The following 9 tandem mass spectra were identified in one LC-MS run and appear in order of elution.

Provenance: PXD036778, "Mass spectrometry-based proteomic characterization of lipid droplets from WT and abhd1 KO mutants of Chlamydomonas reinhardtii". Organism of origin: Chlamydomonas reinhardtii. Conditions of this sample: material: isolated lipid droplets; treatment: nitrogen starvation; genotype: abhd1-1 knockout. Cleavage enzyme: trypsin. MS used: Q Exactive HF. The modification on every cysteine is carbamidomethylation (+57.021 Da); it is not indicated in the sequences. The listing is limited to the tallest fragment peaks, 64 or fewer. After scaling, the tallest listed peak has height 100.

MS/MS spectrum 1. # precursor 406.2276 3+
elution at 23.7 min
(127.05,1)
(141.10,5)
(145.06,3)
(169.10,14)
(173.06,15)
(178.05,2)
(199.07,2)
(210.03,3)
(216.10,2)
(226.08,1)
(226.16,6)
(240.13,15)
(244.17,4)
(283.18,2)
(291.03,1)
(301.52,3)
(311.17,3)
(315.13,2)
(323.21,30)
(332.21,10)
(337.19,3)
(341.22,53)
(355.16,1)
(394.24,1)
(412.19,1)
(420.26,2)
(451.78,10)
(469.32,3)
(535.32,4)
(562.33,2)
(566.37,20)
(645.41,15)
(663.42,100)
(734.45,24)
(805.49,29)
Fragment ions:
mz,ion
663.42,y6
341.22,y3
323.21,y3-H2O
805.49,y8
734.45,y7
566.37,y5
173.06,b2
240.13,int(AAP)
169.10,int(AP)
332.21,y6²⁺
451.78,y9²⁺
226.16,y2-H2O
141.10,int(AP-CO)
244.17,y2
145.06,a2
311.17,int(AAPA)
469.32,y4
337.19,int(PAAP)
315.13,b4
216.10,a3
420.26,int(PPKP)
562.33,int(PAAPPK)
394.24,int(APPK)
412.19,b5
226.08,b3-H2O
Putative peptide: DGAAPAAPPKPPK, 0.99
Theoretical neutral mass: 1215.6612 Da

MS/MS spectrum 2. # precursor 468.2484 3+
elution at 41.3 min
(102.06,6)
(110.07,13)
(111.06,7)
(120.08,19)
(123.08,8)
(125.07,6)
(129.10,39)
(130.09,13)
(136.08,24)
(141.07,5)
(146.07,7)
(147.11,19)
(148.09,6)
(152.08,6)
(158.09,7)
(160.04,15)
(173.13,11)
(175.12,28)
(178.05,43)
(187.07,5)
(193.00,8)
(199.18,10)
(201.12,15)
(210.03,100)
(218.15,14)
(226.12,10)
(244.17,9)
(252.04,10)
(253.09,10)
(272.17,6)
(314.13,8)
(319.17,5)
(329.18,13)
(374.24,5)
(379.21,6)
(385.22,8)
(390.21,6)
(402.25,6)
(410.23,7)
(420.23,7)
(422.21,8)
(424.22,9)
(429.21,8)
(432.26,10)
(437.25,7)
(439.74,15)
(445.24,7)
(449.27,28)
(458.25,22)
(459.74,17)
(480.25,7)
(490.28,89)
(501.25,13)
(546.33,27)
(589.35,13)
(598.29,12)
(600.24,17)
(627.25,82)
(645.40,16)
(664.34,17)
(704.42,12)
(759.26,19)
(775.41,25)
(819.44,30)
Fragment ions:
mz,ion
627.25,b5-H2O
129.10,y1-H2O
546.33,y6
136.08,Y immonium
147.11,y1
645.40,y7
201.12,y2-NH3
218.15,y2
110.07,H immonium
130.09,y1-NH3
329.18,int(VATG)
429.21,b7²⁺
314.13,b5-H2O²⁺
374.24,y4
Putative peptide: QTYDHIVATGVAK, 0.90
Theoretical neutral mass: 1401.7252 Da

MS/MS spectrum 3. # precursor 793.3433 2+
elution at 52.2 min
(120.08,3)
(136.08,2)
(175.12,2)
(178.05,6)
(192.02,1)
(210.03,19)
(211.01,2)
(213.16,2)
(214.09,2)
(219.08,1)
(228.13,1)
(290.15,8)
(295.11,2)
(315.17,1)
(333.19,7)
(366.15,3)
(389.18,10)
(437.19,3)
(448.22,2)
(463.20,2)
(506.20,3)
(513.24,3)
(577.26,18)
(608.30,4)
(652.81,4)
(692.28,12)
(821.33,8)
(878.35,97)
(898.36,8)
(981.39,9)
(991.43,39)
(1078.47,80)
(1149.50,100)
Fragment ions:
mz,ion
1149.50,y11
878.35,y8
1078.47,y10
991.43,y9
577.26,y5
692.28,y6
290.15,b3
821.33,y7
333.19,y3
120.08,F immonium
366.15,int(AFM(ox))
437.19,b4
448.22,y4
175.12,y1
315.17,y3-H2O
219.08,int(M(ox)A)
Putative peptide: AAFM(ox)ASIGEDEDSAR, 0.99
Theoretical neutral mass: 1584.6726 Da

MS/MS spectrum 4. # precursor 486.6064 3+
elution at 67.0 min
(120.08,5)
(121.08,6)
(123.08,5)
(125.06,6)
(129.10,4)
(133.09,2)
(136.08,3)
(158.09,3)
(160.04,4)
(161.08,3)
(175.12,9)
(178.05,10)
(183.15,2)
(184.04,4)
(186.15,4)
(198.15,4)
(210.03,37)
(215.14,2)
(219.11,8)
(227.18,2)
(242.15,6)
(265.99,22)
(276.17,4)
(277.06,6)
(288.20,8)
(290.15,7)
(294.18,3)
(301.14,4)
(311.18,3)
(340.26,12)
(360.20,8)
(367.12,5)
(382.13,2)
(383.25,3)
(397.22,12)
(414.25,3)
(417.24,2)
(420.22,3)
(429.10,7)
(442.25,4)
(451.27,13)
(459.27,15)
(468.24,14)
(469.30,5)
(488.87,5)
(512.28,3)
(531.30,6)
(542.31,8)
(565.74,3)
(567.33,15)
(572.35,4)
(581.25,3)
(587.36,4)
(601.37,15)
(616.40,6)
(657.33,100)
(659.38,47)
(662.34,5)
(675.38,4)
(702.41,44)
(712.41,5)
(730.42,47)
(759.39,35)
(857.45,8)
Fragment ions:
mz,ion
657.33,b6
702.41,y6
601.37,y5
397.22,b4-NH3
175.12,y1
288.20,y2
857.45,b8
542.31,b5
120.08,b2-NH3²⁺
420.22,b8-H2O²⁺
512.28,b10-H2O²⁺
414.25,b4
158.09,y1-NH3
417.24,y3
Putative peptide: RVSAQDVTLAELR, 0.99
Theoretical neutral mass: 1456.7998 Da
Looks chimeric with: AGLASLVGQR (2+, m/z 486.28): b3 242.15, y3 360.20, y4 459.27, y5 572.35, y6 659.38, y7 730.42

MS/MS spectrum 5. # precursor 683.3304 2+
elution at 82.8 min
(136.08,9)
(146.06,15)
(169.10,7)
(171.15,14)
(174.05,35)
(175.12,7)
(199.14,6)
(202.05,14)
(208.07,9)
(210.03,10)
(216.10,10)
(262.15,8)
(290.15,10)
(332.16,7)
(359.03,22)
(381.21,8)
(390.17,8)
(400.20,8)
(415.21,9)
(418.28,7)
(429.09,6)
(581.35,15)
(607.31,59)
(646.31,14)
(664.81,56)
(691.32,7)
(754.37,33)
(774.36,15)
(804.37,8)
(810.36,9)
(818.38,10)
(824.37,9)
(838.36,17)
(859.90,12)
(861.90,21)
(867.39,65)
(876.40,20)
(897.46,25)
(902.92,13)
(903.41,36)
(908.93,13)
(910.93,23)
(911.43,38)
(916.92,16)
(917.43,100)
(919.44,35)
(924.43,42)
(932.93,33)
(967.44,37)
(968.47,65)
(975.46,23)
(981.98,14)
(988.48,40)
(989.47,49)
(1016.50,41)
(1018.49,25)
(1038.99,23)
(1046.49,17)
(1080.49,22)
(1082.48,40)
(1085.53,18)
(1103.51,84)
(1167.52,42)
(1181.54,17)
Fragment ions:
mz,ion
1167.52,y9
903.41,y7-CH4SO
1080.49,y8
838.36,y6
774.36,y6-CH4SO
171.15,a2
415.21,y3
691.32,y5
199.14,b2
Putative peptide: VVSIEM(ox)FEHMK, 0.90
Theoretical neutral mass: 1364.6468 Da

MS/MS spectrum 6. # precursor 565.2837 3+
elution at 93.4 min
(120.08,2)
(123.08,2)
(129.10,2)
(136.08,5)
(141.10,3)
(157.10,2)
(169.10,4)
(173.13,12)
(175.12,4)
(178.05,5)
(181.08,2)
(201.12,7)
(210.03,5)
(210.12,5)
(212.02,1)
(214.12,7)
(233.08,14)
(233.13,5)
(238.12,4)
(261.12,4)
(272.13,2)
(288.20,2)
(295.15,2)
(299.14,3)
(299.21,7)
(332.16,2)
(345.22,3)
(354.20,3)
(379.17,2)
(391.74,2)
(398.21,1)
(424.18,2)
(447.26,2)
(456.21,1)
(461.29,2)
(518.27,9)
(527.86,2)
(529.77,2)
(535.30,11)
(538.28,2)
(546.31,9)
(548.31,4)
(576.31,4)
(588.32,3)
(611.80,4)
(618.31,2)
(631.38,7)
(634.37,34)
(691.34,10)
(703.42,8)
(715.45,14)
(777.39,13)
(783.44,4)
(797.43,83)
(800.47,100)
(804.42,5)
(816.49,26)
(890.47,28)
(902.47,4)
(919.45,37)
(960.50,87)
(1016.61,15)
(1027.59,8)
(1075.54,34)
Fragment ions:
mz,ion
919.45,y8
1075.54,y10
173.13,a2
691.34,y6
201.12,b2
804.42,y7
611.80,y11²⁺
576.31,y5
129.10,y1-H2O
120.08,F immonium
461.29,y4
Putative peptide: SLAAEFGVDLDDRGTK, 0.99
Theoretical neutral mass: 1692.8319 Da

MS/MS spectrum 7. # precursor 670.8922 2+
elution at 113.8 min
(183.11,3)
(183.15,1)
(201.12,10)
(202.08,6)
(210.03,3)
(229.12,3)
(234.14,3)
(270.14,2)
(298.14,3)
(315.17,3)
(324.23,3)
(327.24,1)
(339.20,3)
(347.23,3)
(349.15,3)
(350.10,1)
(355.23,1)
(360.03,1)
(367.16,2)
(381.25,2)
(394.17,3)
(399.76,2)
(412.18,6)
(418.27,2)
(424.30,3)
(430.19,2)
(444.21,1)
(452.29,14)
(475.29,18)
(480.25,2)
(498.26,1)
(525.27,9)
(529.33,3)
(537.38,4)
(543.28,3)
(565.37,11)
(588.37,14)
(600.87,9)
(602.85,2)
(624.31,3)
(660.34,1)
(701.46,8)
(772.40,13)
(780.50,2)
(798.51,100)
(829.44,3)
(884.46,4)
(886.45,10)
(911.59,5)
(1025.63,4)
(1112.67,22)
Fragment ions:
mz,ion
798.51,y8
1112.67,y11
475.29,y5
452.29,int(PLIGA)
588.37,y6
565.37,int(PLIGAI)
201.12,a2
525.27,b5-H2O
701.46,y7
412.18,b4-H2O
202.08,int(SN)
911.59,y9
1025.63,y10
298.14,b3-H2O
315.17,int(SNL)
347.23,y3
324.23,int(LPL)
543.28,b5
234.14,y2
229.12,b2
418.27,y4
381.25,int(PLIG)
780.50,y8-H2O
430.19,b4
399.76,y8²⁺
355.23,int(LIGA)
Putative peptide: EVSNLPLIGAISK, 0.99
Theoretical neutral mass: 1339.7711 Da

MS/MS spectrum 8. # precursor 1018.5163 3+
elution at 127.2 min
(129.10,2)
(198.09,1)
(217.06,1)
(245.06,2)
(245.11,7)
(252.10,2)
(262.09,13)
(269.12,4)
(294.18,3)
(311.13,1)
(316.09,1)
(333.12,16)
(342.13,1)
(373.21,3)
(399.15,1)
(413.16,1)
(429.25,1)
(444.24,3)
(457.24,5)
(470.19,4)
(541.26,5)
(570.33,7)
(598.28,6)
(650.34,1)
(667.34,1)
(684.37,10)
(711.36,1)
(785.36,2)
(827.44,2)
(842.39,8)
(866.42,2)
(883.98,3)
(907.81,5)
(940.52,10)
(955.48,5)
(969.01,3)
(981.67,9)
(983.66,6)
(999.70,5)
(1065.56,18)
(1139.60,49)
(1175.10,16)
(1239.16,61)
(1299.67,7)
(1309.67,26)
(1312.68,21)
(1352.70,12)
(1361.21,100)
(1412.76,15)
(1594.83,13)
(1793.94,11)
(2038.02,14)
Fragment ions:
mz,ion
1361.21,y25²⁺
1309.67,y13
1312.68,y24²⁺
1175.10,b22-NH3²⁺
333.12,b3
262.09,b2
1352.70,y25-NH3²⁺
1793.94,y17
684.37,int(PPVYLN)
842.39,y8
245.11,y2
570.33,int(PPVYL)
598.28,y12-NH3²⁺
955.48,y9
457.24,int(PPVY)
541.26,y5-H2O
907.81,y25³⁺
269.12,b3-CH4SO
444.24,y4
373.21,y3
294.18,int(PPV)
785.36,y7
245.06,b2-NH3
342.13,int(PED)
413.16,int(PEDA)
316.09,b3-NH3
198.09,b2-CH4SO
399.15,int(GPED)
Putative peptide: M(ox)NAPPVYLNPFTNRIPGSILGPEDAKPE, 0.90
Theoretical neutral mass: 3052.5328 Da

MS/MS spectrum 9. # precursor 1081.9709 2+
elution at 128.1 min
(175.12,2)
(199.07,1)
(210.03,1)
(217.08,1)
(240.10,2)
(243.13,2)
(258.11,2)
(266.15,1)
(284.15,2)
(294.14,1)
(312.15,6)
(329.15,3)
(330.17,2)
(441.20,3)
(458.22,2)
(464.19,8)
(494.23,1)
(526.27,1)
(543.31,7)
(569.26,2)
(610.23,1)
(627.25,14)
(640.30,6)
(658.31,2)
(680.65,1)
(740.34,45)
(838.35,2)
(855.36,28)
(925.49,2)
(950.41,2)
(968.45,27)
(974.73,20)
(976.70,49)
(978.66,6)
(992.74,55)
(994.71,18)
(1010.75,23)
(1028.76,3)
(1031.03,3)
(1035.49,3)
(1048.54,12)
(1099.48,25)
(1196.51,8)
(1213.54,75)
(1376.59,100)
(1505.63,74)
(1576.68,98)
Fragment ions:
mz,ion
1376.59,y10
1576.68,y12
1213.54,y9
1505.63,y11
740.34,y5
855.36,y6
968.45,y7
1099.48,y8
627.25,y4
1196.51,y9-NH3
464.19,y3
640.30,b6-H2O
312.15,b3-H2O
441.20,b4-H2O
329.15,int(EQA)
243.13,int(LE)
950.41,b8
258.11,int(EQ)
569.26,b5-H2O
175.12,y1
838.35,y6-NH3
458.22,int(SLEQ)
240.10,int(EQ-H2O)
330.17,b3
658.31,b6
199.07,b2-H2O
610.23,y4-NH3
217.08,b2
Putative peptide: ESLEQAEYNMLDLYCER, 0.99
Theoretical neutral mass: 2161.9296 Da